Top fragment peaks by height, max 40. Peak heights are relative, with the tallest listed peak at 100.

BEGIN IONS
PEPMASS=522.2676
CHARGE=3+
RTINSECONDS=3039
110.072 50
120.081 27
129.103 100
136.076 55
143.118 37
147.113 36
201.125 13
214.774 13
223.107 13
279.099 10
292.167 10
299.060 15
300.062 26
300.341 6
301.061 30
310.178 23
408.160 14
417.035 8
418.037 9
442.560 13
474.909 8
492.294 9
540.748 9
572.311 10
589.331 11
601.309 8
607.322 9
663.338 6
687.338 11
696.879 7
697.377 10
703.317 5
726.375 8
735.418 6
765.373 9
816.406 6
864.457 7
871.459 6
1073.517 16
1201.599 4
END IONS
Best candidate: ISYKSDALDYVYK
Conf.: 0.99
Chemical formula: C73H109N15O23
Precursor error: -0.7 ppm
Intensity explained: 45%
Cleavages seen: 9 of 12
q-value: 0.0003
Observed mass: 1563.781 Da
Stretches of unproven order: I1-S2, S5-D6, Y10-V11
Fragment matches: 129.10 is y1-H2O | 136.08 is imm. Y | 147.11 is y1 | 310.18 is y2 | 1073.52 is y9 | 201.13 is b2 | 687.34 is y5 | 292.17 is y2-H2O | 572.31 is y4 | 765.37 is b7 | 601.31 is y10++ | 871.46 is y7

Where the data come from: Sampled organism(s): Plasmodium falciparum 3D7. Recorded for this sample: strain: 3D7. Enzyme: trypsin. Tandem mass spectra were obtained on Q Exactive HF-X by means of HCD fragmentation.